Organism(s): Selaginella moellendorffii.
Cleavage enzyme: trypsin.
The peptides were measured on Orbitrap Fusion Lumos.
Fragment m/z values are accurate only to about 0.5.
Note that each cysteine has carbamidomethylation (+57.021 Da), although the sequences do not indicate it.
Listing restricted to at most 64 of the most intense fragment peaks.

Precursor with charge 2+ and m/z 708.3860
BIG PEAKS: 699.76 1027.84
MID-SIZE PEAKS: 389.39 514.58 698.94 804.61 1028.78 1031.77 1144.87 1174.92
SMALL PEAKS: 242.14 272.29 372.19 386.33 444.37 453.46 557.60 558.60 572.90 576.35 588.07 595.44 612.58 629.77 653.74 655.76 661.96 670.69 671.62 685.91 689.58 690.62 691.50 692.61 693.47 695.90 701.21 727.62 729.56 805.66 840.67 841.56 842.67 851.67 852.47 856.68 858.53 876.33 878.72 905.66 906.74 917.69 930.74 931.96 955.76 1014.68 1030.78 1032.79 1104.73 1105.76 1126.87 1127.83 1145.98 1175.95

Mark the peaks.
386.33 is y(3) +NPR, 576.35 is y(4) +W(+3.99), 689.58 is y(5) +L, 804.61 is y(6) +D, 917.69 is y(7) +L, 1031.77 is y(8) +N, 612.58 is b(6), 727.62 is b(7) +D, 840.67 is b(8) +L, 1030.78 is b(9) +W(+3.99), 1014.68 is y(8)-NH3, 595.44 is b(6)-NH3, 1144.87 is y(9) or b(10), 699.76 is prec-H2O 2+, 805.66 is y(6) 13C, 841.56 is b(8) 13C, 1032.79 is y(8) 13C

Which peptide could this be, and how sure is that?
ASLLNLDLW(+3.99)NPR (0.90)

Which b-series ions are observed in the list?
b6, b7, b8 and b9.

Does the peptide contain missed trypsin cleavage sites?
No missed sites.

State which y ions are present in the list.
y3, y4, y5, y6, y7 and y8.

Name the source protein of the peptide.
Beta-glucuronidase C-terminal domain-containing protein (SELMODRAFT_105931, D8S0W9), residues 44 to 55.